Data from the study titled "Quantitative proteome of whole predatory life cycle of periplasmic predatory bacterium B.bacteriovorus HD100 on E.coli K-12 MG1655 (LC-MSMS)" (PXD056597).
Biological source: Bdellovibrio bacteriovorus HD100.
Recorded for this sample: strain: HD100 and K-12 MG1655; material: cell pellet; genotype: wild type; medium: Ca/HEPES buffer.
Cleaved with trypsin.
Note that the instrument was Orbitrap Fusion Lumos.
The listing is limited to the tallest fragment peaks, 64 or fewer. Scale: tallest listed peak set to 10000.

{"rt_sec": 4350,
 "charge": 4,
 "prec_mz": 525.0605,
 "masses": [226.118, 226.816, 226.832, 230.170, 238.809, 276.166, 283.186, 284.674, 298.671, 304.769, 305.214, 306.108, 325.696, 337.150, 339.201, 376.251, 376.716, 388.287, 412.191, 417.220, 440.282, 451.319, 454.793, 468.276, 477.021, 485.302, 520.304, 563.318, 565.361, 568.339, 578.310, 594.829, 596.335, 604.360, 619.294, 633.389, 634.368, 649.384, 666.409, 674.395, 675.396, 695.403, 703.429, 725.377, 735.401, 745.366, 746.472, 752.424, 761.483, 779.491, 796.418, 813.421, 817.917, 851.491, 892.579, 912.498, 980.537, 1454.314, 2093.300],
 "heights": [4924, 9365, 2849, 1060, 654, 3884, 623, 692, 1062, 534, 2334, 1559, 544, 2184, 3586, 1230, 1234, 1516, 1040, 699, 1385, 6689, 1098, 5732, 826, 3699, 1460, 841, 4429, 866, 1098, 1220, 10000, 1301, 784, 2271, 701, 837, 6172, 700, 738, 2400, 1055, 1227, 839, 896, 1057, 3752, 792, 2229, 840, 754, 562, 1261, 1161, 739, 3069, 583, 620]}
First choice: (tmtpro)-YQVGVEPQLLTNK(tmtpro)
ID confidence: firm
Other possibilities: none close
Modified residues: a TMTpro tag on the N-terminus and a TMTpro tag on K13
Molecular formula: C83[13C]14H159N19[15N]4O27
Theoretical neutral mass: 2096.2127 Da
Explained intensity: 53%
Bonds covered: 11 of 12
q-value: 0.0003
Organism: Bdellovibrio bacteriovorus
Precursor neutral mass: 2096.213 Da
Residues whose order the peaks leave open: P7-Q8
Marked peaks:
mz,ion
596.335,b2
451.319,y1
666.409,y3
468.276,b1
226.118,int. PQ
565.361,y2
752.424,b4
339.201,int. PQL
980.537,b6
695.403,b3
305.214,whole tag
779.491,y4
440.282,a1
851.491,b5
892.579,y5
568.339,a2
735.401,b4-NH3
649.384,y3-NH3
761.483,y4-H2O
283.186,y2^2